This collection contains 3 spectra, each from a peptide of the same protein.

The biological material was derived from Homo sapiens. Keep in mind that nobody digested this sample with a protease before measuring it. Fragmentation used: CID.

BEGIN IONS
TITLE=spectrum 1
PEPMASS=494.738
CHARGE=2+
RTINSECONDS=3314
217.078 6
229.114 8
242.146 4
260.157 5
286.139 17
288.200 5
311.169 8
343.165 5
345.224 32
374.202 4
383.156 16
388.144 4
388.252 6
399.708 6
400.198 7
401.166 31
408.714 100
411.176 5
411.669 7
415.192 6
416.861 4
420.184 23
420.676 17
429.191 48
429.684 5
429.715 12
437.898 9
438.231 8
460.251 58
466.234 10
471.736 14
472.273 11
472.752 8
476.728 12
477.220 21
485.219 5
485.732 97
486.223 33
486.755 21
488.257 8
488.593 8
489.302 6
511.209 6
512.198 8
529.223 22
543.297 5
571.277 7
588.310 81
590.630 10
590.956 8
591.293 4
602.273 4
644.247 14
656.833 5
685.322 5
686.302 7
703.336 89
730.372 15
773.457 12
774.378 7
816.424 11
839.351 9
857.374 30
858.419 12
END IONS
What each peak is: 286.139 b3 | 288.200 y2 | 343.165 y6-H2O 2+ | 345.224 y3 | 383.156 b4-H2O | 399.708 y7-H2O 2+ | 400.198 y7-NH3 2+ | 401.166 b4 | 408.714 y7 2+ | 420.184 b8-H2O 2+ | 420.676 b8-NH3 2+ | 429.191 b8 2+ | 460.251 y4 | 485.732 precursor-H2O 2+ | 486.223 precursor-NH3 2+ | 512.198 b5-NH3 | 529.223 b5 | 571.277 y5-NH3 | 588.310 y5 | 644.247 b6 | 685.322 y6-H2O | 703.336 y6 | 816.424 y7 | 857.374 b8
Top candidate: GDLDQDGRI
Match confidence: 99%

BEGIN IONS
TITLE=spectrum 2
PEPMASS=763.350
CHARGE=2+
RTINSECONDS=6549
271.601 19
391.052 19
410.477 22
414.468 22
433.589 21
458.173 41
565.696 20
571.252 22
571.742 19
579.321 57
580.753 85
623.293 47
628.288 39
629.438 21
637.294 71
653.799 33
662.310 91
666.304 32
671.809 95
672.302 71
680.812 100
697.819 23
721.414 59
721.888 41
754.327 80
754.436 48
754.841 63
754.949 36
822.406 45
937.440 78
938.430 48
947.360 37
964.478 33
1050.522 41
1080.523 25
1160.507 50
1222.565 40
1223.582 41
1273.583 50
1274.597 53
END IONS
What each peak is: 458.173 b5-H2O | 571.252 b6-H2O | 571.742 b11-H2O 2+ | 579.321 y5 | 580.753 b11 2+ | 628.288 b12-H2O 2+ | 637.294 b12 2+ | 653.799 y12-NH3 2+ | 662.310 y12 2+ | 671.809 b13-H2O 2+ | 672.302 b13-NH3 2+ | 680.812 b13 2+ | 697.819 y13 2+ | 754.841 precursor-NH3 2+ | 822.406 y7 | 937.440 y8 | 947.360 b9 | 1050.522 y9 | 1160.507 b11 | 1222.565 y11 | 1273.583 b12 | 1274.597 b12 iso1
Top candidate: MATGDLDQDGRISF
Match confidence: 99%

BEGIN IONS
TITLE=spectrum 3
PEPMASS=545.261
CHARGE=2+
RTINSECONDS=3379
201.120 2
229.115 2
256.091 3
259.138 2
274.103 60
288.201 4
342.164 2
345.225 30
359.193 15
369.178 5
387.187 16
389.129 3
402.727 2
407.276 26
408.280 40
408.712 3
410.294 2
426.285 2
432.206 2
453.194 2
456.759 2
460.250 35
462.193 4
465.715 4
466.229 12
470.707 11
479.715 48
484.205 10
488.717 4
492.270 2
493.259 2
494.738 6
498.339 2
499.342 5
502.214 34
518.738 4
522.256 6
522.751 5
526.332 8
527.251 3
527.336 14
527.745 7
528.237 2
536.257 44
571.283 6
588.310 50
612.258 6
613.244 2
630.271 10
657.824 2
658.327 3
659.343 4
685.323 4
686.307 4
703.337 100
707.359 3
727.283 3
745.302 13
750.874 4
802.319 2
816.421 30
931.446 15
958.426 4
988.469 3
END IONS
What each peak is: 256.091 b3-H2O | 274.103 b3 | 288.201 y2 | 345.225 y3 | 359.193 a4 | 369.178 b4-H2O | 387.187 b4 | 408.712 y7 2+ | 460.250 y4 | 466.229 y8 2+ | 470.707 b9-H2O 2+ | 479.715 b9 2+ | 484.205 b5-H2O | 494.738 y9 2+ | 502.214 b5 | 536.257 precursor-H2O 2+ | 571.283 y5-NH3 | 588.310 y5 | 612.258 b6-H2O | 613.244 b6-NH3 | 630.271 b6 | 685.323 y6-H2O | 686.307 y6-NH3 | 703.337 y6 | 727.283 b7-H2O | 745.302 b7 | 802.319 b8 | 816.421 y7 | 931.446 y8 | 958.426 b9 | 988.469 y9
Top candidate: TGDLDQDGRI
Match confidence: 99%

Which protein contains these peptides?
Plastin-2 (LCP1, P13796).

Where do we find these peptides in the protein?
MATGDLDQDGRISF (58-71), TGDLDQDGRI (60-69), GDLDQDGRI (61-69).

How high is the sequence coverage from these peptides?
covered=14; length=627 residues; coverage=2%